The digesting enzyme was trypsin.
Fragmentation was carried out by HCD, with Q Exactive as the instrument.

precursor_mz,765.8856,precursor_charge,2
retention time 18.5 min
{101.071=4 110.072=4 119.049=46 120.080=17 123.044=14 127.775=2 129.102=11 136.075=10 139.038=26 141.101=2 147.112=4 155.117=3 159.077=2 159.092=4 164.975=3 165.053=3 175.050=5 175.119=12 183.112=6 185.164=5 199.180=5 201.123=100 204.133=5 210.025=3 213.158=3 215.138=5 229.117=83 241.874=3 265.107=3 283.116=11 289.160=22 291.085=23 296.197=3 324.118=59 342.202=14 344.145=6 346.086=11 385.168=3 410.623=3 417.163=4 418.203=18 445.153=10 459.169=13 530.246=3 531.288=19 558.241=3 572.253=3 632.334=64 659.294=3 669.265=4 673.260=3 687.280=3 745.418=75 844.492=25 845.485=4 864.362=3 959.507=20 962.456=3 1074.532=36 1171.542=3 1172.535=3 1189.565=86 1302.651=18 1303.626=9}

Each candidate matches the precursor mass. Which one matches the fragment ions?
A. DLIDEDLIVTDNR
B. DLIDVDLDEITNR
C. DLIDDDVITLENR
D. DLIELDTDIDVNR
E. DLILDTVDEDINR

The answer is C. How many b and y ions match? 7 for A, 8 for B, 15 for C, 6 for D and 6 for E.

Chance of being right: 0.99
Fragment annotation:
y1: 175.119
y2: 289.160
y3: 418.203
y4: 531.288
y5: 632.334
y6: 745.418
y7: 844.492
y8: 959.507
y9: 1074.532
y10: 1189.565
y11: 1302.651
b2: 229.117
b3: 342.202
b5: 572.253
b6: 687.280
y10-H2O: 1171.542
y10-NH3: 1172.535
b6-H2O: 669.265
a2: 201.123
internal VI-CO: 185.164
internal VI: 213.158
internal IT: 215.138
internal IDD: 344.145
internal DDD: 346.086
internal DDDV: 445.153
internal IDDD: 459.169